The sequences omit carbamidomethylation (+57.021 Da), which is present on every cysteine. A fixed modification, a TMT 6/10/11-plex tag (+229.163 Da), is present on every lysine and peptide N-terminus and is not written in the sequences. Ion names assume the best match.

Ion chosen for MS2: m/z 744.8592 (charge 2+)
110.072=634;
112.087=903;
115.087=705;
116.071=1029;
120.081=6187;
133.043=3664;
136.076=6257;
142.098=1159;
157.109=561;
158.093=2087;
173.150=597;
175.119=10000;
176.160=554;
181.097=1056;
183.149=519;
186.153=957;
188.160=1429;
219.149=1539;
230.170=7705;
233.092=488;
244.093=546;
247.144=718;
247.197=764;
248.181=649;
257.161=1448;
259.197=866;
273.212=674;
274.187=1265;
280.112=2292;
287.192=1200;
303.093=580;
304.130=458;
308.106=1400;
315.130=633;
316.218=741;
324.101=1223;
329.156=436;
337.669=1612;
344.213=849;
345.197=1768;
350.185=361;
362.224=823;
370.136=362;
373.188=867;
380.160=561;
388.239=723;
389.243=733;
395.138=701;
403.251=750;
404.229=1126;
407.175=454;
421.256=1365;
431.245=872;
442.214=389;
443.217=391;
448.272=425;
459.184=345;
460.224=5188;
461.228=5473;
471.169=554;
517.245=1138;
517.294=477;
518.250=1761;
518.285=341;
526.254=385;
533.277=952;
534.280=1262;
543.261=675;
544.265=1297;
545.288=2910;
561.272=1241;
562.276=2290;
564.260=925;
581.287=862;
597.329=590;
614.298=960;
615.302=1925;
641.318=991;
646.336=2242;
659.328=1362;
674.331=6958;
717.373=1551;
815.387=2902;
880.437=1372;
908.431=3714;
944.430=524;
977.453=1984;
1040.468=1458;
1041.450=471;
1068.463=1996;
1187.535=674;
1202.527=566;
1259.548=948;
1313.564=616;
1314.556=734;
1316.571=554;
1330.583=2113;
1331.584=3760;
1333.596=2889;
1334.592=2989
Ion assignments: 175.119 = y1+ | 274.187 = y2+ | 421.256 = y3+ | 581.287 = y4+ | 815.387 = y6+ | 944.430 = y7+ | 1202.527 = y10+ | 287.192 = b1+ | 344.213 = b2+ | 431.245 = b3+ | 545.288 = b4+ | 674.331 = b5+ | 908.431 = b7+ | 1068.463 = b8+ | 157.109 = y1-H2O+ | 158.093 = y1-NH3+ | 257.161 = y2-NH3+ | 404.229 = y3-NH3+ | 564.260 = y4-NH3+ | 1040.468 = y8-H2O+ | 1041.450 = y8-NH3+ | 259.197 = a1+ | 316.218 = a2+ | 403.251 = a3+ | 517.294 = a4+ | 646.336 = a5+ | 880.437 = a7+ | 315.130 = internal NEA | 395.138 = internal AYC | 407.175 = internal CFV | 471.169 = internal YCF | 112.087 = imm. R-NH3 | 120.081 = imm. F | 133.043 = imm. C(cam) | 136.076 = imm. Y | 230.170 = tag ion
Interpretation: GGSNEAYCFVR, probability 0.99
Modifications: only the fixed ones
Calculated monoisotopic mass: 1487.7030 Da
Mass error: +0.6 ppm
Intensity explained: 50%
Bonds covered: 9 of 10
Precursor neutral mass: 1487.704 Da
Residues whose order the peaks leave open: A6-Y7

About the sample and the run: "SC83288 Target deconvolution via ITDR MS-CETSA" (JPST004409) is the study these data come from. Organism(s): Plasmodium falciparum. Conditions of this sample: run type: fraction series; material: live cells; treatment: SC83288 dose series and vehicle (DMSO); thermal challenge temperature: 37 °C; TMT channels: 10-point SC83288 concentration range and DMSO; fraction: 8. The sample was digested using trypsin. The measurements used Q Exactive as the mass spectrometer and HCD for fragmentation.